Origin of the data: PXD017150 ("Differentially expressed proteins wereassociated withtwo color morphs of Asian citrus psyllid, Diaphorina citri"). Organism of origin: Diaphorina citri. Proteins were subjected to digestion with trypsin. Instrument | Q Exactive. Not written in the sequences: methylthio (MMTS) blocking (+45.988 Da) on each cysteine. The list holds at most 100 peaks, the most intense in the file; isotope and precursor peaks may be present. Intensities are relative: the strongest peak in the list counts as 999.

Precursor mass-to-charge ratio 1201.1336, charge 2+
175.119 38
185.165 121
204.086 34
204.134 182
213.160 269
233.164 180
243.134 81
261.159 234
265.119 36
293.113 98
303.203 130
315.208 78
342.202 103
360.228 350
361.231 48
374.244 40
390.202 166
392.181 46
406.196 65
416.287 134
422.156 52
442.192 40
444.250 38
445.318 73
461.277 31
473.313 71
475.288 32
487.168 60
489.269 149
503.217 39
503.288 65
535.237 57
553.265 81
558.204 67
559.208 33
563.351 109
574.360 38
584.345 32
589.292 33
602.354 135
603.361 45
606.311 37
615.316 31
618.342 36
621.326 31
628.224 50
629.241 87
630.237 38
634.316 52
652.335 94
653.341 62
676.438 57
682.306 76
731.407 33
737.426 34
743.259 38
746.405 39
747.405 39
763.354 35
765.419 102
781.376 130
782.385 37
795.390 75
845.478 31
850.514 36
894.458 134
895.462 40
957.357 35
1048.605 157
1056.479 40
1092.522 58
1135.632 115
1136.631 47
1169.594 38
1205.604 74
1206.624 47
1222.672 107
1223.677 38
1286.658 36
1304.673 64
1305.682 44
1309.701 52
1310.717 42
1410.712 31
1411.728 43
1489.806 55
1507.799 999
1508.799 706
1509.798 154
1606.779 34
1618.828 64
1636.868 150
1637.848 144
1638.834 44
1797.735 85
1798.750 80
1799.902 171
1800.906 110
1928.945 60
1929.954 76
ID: VIFLEYEPTSSSPTSSLFLVGK (99%)
Mods: none
Calculated mass: 2400.2464 Da
Cleavages seen: 15 of 21
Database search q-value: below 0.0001
Protein: Aminopeptidase W07G4.4 (LOC103512116, A0A3Q0IZ14)
Position in protein: 55-76
Measured neutral mass: 2400.253 Da
Order not fixed by the main ion series: V1-I2, P8-T9, P13-S16, G21-K22
Identified fragments:
a2: 185.165
y2: 204.134
b2: 213.160
IF-28 internal: 233.164
LE internal: 243.134
IF internal: 261.159
EY-28 internal: 265.119
EY internal: 293.113
y3: 303.203
b3: 360.228
b3+i: 361.231
IFL internal: 374.244
FLE internal: 390.202
LEY internal: 406.196
y4: 416.287
EYE internal: 422.156
a4: 445.318
SLFL internal: 461.277
b4: 473.313
IFLE internal: 503.288
LEYE internal: 535.237
FLEY internal: 553.265
y5: 563.351
a5: 574.360
b5-18: 584.345
b5: 602.354
b5+i: 603.361
y6: 676.438
a6: 737.426
b6: 765.419
b7: 894.458
b7+i: 895.462
y10: 1048.605
y11: 1135.632
y11+i: 1136.631
y12: 1222.672
y12+i: 1223.677
y13: 1309.701
y15: 1507.799
y15+i: 1508.799
y15+2i: 1509.798
y16-18: 1618.828
y17: 1799.902
y17+i: 1800.906
y18: 1928.945
y18+i: 1929.954